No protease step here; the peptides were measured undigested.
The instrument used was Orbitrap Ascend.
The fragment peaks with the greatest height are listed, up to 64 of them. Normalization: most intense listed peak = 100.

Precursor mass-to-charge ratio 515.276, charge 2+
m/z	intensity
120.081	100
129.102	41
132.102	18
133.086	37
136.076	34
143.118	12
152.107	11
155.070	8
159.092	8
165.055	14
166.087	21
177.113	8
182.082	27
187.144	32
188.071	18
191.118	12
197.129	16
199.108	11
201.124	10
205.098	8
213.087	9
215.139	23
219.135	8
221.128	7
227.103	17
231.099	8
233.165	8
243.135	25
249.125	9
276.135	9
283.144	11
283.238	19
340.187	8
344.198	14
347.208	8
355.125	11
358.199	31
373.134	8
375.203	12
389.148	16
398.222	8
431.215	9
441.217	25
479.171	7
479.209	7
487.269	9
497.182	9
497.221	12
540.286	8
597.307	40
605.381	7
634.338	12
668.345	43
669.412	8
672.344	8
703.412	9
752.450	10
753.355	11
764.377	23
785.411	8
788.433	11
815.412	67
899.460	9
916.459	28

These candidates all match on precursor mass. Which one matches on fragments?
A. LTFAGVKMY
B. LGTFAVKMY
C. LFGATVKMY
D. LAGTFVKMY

Option A. Matched b and y ion counts: 8 for A, 4 for B, 4 for C and 4 for D.

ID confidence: 99%
Assignments:
imm(F)	120.08
y7	815.41
y6	668.35
y5	597.31
imm(Y)	136.08
a2	187.14
y8	916.46
y1	182.08
y3	441.22
b2	215.14
b2-H2O	197.13
b3-H2O	344.20
internal FAGV	375.20
internal FAG	276.14
internal TF	249.13
y4	540.29
internal TF-CO	221.13